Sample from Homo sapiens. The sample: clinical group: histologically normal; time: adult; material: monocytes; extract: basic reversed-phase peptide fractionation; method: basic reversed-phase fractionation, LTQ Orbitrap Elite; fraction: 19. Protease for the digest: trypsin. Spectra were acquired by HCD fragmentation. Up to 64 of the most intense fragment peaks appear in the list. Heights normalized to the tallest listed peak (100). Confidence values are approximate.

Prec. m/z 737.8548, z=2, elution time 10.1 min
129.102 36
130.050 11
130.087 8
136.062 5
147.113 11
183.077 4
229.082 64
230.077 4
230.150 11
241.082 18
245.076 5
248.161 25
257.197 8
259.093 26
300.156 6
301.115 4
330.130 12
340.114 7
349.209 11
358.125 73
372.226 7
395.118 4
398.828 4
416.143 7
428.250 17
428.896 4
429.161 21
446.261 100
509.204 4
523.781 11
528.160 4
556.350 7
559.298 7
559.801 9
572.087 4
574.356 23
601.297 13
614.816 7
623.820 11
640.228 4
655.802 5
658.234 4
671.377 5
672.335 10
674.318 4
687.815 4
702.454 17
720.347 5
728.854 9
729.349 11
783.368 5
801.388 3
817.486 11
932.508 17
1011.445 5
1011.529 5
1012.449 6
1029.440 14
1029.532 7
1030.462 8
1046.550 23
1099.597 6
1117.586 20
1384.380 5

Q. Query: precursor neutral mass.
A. The m/z less the proton mass (1.00728), all multiplied by 2, is 1473.695 Da.

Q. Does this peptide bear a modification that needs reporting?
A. Yes, the following: acetylation on the N-terminus.

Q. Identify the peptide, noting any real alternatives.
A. [Acetyl]-GEEANDDKKPTTK (0.99)

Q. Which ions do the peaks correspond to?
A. 129.10 y1-H2O+ | 130.09 y1-NH3+ | 147.11 y1+ | 229.08 b2+ | 230.08 internal-ND | 230.15 y2-H2O+ | 241.08 internal-EE-H2O | 248.16 y2+ | 257.20 internal-KK | 259.09 internal-EE | 300.16 internal-PTT | 301.12 internal-AND | 330.13 a3+ | 340.11 b3-H2O+ | 349.21 y3+ | 358.13 b3+ | 372.23 internal-DKK | 416.14 internal-ANDD | 428.25 y4-H2O+ | 429.16 b4+ | 446.26 y4+ | 523.78 y9++ | 556.35 y5-H2O+ | 559.30 y10++ | 559.80 y10++ 13C | 574.36 y5+ | 614.82 y11-H2O++ | 623.82 y11++ | 640.23 b6-H2O+ | 655.80 b12-H2O++ | 658.23 b6+ | 702.45 y6+ | 728.85 precursor-H2O++ | 729.35 precursor-NH3++ | 817.49 y7+ | 932.51 y8+ | 1011.45 b9-H2O+ | 1012.45 b9-H2O+ 13C | 1029.44 b9+ | 1029.53 y9-NH3+ | 1046.55 y9+ | 1117.59 y10+

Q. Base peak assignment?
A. The ion y4+ accounts for m/z 446.261: the last 4 residues (PTTK), charge 1+.

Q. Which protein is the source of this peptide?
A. Polyribonucleotide 5'-hydroxyl-kinase Clp1 (CLP1, Q92989), residues 2 to 14.

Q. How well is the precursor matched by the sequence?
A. The error is +0.2 ppm relative to the theoretical m/z of 737.8546.